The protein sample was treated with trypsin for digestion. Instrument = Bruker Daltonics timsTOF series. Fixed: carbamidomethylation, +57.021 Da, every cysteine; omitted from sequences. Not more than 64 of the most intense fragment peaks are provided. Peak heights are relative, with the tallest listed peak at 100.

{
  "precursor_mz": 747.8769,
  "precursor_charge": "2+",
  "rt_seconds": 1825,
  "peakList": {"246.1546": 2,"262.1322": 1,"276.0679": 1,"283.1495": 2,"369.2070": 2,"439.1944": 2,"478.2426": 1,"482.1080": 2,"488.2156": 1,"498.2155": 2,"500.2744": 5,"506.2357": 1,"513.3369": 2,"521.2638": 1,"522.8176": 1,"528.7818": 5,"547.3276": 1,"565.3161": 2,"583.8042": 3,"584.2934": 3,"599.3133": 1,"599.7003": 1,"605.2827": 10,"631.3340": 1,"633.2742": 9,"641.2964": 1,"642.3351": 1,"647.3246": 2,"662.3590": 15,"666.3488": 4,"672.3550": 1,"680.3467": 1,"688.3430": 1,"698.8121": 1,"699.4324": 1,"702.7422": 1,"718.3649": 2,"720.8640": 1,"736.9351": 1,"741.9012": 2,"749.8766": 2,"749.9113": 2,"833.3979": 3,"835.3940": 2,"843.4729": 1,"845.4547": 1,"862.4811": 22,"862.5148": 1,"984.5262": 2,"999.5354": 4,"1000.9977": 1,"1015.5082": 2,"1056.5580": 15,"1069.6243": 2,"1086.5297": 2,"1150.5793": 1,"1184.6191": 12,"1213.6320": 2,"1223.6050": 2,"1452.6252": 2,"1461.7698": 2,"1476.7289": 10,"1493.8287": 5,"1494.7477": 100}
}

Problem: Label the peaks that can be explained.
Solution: [(246.1546, "y2 +AR"), (565.3161, "y5 +GVY"), (662.3590, "y6 +P"), (862.4811, "y8 +IS"), (999.5354, "y9 +H"), (500.2744, "y9++"), (1056.5580, "y10 +G"), (528.7818, "y10++"), (1184.6191, "y11 +Q"), (666.3488, "y12++ +F"), (439.1944, "b3 +YFQ"), (633.2742, "b5 +GH"), (833.3979, "b7 +IS"), (1086.5297, "b10 +PGV"), (845.4547, "y8-NH3"), (583.8042, "y11-H2O++"), (584.2934, "y11-NH3++"), (283.1495, "a2"), (605.2827, "a5"), (1494.7477, "prec")]

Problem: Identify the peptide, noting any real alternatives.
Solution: YFQGHISPGVYAR
Probability correct: 99%
Other possibilities: none

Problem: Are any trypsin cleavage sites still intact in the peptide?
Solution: Zero missed sites.